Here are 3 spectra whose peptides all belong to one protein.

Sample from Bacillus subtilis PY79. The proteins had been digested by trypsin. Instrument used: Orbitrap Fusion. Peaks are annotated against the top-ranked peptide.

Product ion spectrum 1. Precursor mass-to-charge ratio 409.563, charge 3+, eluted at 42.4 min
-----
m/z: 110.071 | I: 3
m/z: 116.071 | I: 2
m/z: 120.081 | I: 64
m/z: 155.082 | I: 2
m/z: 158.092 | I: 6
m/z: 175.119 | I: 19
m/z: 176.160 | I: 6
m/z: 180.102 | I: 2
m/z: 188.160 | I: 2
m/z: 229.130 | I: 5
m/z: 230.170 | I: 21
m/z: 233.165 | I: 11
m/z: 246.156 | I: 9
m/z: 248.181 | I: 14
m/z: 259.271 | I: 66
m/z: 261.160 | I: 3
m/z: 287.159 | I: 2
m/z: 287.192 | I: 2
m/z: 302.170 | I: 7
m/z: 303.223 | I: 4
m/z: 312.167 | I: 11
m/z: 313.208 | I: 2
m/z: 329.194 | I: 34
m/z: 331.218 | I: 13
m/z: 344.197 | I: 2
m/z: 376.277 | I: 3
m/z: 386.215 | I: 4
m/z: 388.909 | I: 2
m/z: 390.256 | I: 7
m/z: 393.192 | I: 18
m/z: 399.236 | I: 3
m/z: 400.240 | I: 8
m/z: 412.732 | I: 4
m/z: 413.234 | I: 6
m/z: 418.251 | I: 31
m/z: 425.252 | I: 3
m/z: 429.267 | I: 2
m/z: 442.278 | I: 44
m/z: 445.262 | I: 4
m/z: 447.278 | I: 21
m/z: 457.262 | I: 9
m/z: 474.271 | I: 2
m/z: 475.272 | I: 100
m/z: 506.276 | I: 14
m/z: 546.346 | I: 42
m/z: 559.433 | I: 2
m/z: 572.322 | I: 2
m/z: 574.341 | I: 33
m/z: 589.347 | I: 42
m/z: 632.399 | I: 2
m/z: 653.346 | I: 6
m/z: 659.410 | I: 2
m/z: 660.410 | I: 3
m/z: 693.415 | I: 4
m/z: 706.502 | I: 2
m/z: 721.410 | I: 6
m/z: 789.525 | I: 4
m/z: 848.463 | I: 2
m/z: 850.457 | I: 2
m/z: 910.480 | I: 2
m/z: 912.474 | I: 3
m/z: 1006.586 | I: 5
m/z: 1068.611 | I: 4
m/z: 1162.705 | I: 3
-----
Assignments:
y1 +R: 175.119
y2 +A: 246.156
y3 +M(+15.99): 393.192
y4 +I: 506.276
y5 +F: 653.346
b1 +(+229.16)-T: 331.218
b2 +S: 418.251
b3 +G: 475.272
b4 +V: 574.341
b5 +F: 721.410
y1-NH3: 158.092
y2-NH3: 229.130
y3-CH4SO: 329.194
y4-CH4SO: 442.278
y5-CH4SO: 589.347
b2-H2O: 400.240
b3-H2O: 457.262
a1: 303.223
a2: 390.256
a3: 447.278
a4: 546.346
a5: 693.415
int(FI-CO): 233.165
int(FI): 261.160
immonium F: 120.081
intact tag: 230.170
Shortlist: {"(+229.16)-TSGVFIM(+15.99)AR": "99%"}

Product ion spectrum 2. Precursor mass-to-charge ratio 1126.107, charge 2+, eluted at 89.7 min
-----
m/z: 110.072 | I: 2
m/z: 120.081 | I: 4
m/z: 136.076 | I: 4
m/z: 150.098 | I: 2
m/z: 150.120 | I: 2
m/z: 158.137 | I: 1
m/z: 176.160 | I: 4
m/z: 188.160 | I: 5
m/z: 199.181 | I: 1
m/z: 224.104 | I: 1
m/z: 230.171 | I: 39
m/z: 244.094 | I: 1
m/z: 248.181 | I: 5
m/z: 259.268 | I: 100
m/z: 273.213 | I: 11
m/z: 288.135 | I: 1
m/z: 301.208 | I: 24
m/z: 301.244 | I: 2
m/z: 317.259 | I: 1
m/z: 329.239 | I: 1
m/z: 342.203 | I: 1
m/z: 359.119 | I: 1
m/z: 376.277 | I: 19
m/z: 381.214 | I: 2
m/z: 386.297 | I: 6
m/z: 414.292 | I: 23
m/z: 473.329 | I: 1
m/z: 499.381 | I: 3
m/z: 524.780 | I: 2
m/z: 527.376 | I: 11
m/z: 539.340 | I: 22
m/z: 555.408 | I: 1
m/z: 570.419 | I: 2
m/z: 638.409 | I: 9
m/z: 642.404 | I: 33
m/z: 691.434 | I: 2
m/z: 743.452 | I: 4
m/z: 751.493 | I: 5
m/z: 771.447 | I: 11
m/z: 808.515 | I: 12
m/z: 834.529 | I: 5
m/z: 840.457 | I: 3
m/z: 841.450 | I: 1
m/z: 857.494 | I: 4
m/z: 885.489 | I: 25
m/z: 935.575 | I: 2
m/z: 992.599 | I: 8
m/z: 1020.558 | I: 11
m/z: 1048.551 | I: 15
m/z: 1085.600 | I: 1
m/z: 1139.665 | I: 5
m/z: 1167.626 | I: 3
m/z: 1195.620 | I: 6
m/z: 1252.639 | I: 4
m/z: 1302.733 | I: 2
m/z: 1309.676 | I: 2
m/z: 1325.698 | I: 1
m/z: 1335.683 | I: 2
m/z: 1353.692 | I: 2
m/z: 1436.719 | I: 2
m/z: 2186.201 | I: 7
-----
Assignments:
y1 +K(+229.16): 376.277
y2 +Y: 539.340
y3 +V: 638.409
y4 +L: 751.493
b1 +(+229.16)-A: 301.208
b2 +L: 414.292
b3 +L: 527.376
b4 +D: 642.404
b5 +E: 771.447
b6 +N: 885.489
b7 +Y: 1048.551
b8 +F: 1195.620
b9 +G: 1252.639
b10 +T: 1353.692
y5-CH4SO: 834.529
y6-CH4SO: 935.575
y7-CH4SO: 992.599
y8-CH4SO: 1139.665
y9-CH4SO: 1302.733
b10-H2O: 1335.683
a1: 273.213
a2: 386.297
a3: 499.381
a5: 743.452
a6: 857.494
a7: 1020.558
a8: 1167.626
a10: 1325.698
int(EN): 244.094
int(LLD): 342.203
int(DEN): 359.119
immonium F: 120.081
immonium Y: 136.076
intact tag: 230.171
Shortlist: {"(+229.16)-ALLDENYFGTM(+15.99)LVYK(+229.16)": "99%"}

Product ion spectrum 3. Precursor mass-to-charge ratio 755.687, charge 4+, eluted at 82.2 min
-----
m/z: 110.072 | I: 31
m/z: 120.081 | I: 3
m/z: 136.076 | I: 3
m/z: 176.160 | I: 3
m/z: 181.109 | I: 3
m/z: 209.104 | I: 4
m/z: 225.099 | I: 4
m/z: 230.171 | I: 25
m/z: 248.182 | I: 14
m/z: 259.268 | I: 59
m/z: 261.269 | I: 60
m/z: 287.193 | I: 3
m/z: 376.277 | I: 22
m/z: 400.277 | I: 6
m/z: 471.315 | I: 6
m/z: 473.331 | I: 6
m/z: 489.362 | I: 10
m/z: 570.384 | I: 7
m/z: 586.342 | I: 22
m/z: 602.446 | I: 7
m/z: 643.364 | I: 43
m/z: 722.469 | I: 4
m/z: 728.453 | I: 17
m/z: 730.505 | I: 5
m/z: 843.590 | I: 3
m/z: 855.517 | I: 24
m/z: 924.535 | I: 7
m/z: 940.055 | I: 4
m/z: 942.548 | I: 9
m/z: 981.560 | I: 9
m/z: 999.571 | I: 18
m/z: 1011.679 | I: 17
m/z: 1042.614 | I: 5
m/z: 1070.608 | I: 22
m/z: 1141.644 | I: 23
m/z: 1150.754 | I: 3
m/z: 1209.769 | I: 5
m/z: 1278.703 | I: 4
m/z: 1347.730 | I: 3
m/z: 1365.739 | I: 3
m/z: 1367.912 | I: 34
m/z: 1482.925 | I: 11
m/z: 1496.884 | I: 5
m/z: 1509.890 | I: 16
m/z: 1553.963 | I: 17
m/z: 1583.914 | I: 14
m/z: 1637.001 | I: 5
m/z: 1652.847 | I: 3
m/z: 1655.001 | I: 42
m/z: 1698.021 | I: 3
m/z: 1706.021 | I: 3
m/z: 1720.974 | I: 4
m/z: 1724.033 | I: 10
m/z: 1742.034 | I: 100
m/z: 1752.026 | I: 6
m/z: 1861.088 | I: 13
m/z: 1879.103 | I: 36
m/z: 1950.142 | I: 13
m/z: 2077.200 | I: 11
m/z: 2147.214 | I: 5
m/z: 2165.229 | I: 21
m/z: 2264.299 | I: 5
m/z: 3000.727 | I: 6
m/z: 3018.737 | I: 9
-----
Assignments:
y1 +K(+229.16): 376.277
y2 +I: 489.362
y3 +I: 602.446
y4 +Q: 730.505
y5 +L: 843.590
y7 +PA: 1011.679
y11: 1482.925
y12 +A: 1553.963
y13 +T: 1655.001
y14 +S: 1742.034
y15 +H: 1879.103
y15++: 940.055
y16 +A: 1950.142
y19 +SGA: 2165.229
y20 +V: 2264.299
b1 +(+229.16)-G: 287.193
b2 +L: 400.277
b3 +A: 471.315
b4 +D: 586.342
b5 +G: 643.364
b7 +LV: 855.517
b8 +S: 942.548
b9 +G: 999.571
b10 +A: 1070.608
b11 +A: 1141.644
b12 +H: 1278.703
b13 +S: 1365.739
b16 +TAD: 1652.847
y8-NH3: 1150.754
y13-H2O: 1637.001
y14-H2O: 1724.033
y15-H2O: 1861.088
y19-H2O: 2147.214
b8-H2O: 924.535
b9-H2O: 981.560
b13-H2O: 1347.730
a10: 1042.614
int(AH-CO): 181.109
int(AH): 209.104
int(HS): 225.099
immonium H: 110.072
intact tag: 230.171
Shortlist: {"(+229.16)-GLADGLVSGAAHSTADTVRPALQIIK(+229.16)": "99%"}

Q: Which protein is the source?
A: Phosphate acetyltransferase (pta, P39646).

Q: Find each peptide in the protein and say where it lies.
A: ALLDENYFGTMLVYK (101-115), GLADGLVSGAAHSTADTVRPALQIIK (116-141), TSGVFIMAR (149-157).

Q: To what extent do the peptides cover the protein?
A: 50 of 323 residues, which is 15%.